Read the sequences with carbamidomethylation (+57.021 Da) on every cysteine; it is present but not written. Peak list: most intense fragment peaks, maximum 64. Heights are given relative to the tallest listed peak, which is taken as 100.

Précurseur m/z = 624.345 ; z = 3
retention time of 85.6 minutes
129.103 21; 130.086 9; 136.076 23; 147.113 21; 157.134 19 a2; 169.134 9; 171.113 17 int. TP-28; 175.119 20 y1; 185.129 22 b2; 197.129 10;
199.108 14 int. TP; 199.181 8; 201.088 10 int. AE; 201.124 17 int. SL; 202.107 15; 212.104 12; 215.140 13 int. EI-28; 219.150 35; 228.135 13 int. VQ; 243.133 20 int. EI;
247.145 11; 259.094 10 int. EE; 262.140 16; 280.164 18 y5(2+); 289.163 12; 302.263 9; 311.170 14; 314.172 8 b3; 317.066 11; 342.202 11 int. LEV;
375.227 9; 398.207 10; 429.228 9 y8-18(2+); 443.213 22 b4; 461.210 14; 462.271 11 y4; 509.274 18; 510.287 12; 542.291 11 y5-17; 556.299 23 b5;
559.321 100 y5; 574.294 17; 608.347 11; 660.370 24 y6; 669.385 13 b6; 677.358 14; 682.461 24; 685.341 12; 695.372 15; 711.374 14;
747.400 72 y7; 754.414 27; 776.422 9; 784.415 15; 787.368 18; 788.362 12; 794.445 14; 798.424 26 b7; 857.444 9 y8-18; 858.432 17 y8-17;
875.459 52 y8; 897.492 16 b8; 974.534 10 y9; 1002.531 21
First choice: LAEEILEVVQSTPSLSR (confidence 0.99)
Monoisotopic mass: 1870.0048 Da | Matched intensity: 54% | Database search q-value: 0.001 | Neutral mass: 1870.013 Da

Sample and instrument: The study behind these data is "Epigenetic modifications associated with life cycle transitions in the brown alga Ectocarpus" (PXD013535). Organism: Ectocarpus siliculosus. Sample conditions: strain: Ec32; material: histones from isolated nuclei; extract: acid-extracted histones, SDS-PAGE gel band, protease digest. Digested with trypsin. Recorded with HCD fragmentation (instrument: Q Exactive HF-X).